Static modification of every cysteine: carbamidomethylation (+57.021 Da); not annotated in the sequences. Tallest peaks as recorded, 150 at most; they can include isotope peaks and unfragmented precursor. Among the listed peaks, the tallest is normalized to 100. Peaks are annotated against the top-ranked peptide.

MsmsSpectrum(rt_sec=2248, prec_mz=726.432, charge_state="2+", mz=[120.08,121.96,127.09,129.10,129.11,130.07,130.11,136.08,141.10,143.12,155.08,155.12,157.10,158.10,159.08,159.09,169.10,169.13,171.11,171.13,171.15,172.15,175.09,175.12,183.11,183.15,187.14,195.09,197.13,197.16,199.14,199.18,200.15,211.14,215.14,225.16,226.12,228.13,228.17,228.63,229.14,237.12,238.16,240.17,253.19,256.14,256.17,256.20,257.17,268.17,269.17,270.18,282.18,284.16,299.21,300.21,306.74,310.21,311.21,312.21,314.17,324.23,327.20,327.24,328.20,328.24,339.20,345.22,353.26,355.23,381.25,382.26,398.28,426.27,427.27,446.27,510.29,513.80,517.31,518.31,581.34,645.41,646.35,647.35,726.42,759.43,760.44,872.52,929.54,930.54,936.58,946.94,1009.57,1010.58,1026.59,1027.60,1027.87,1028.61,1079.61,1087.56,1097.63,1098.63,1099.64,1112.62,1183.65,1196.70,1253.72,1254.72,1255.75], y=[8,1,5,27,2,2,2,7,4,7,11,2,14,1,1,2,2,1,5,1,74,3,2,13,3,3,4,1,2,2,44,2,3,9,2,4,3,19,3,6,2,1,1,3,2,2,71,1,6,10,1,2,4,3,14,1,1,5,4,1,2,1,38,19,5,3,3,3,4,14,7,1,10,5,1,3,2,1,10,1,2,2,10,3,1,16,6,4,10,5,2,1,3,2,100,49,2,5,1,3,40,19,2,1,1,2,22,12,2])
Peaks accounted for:
* 175.12 = y1
* 345.22 = y3
* 446.27 = y4
* 517.31 = y5
* 646.35 = y6
* 759.43 = y7
* 872.52 = y8
* 929.54 = y9
* 1026.59 = y10
* 513.80 = y10 2+
* 1097.63 = y11
* 1196.70 = y12
* 1253.72 = y13
* 199.14 = b2
* 256.17 = b3
* 355.23 = b4
* 426.27 = b5
* 328.20 = y3-NH3
* 1009.57 = y10-NH3
* 1079.61 = y11-H2O
* 238.16 = b3-H2O
* 171.15 = a2
* 228.17 = a3
* 327.24 = a4
* 398.28 = a5
* 127.09 = internal-PG-CO
* 129.10 = internal-VG-CO
* 141.10 = internal-AP-CO
* 143.12 = internal-VA-CO
* 155.08 = internal-PG
* 157.10 = internal-VG
* 159.08 = internal-TG
* 169.10 = internal-AP
* 171.11 = internal-VA
* 226.12 = internal-APG
* 228.13 = internal-GVA
* 268.17 = internal-VAP
* 314.17 = internal-LEA
* 327.20 = internal-VGVA
* 339.20 = internal-APGI
* 381.25 = internal-PGIL
* 510.29 = internal-PGILE
* 129.11 = immonium R
* 130.11 = internal-VG-CO 13C
* 158.10 = internal-VG 13C
* 172.15 = a2 13C
* 200.15 = b2 13C
* 229.14 = internal-GVA 13C
* 257.17 = b3 13C
* 269.17 = internal-VAP 13C
* 328.24 = a4 13C
* 382.26 = internal-PGIL 13C
* 427.27 = b5 13C
* 518.31 = y5 13C
* 647.35 = y6 13C
* 930.54 = y9 13C
* 1010.58 = y10-NH3 13C
* 1027.60 = y10 13C
* 1028.61 = y10 13C2
* 1098.63 = y11 13C
* 1099.64 = y11 13C2
* 1254.72 = y13 13C
Suggested sequence: VVGVAPGILEATGLR (prob. 0.99)
Monoisotopic mass: 1450.8508 Da
Bond coverage: 12 of 14
Neutral mass: 1450.849 Da
Order not fixed by the main ion series: G13-L14

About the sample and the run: The digestion used trypsin. Fragment spectra were generated by HCD and measured on Q Exactive HF.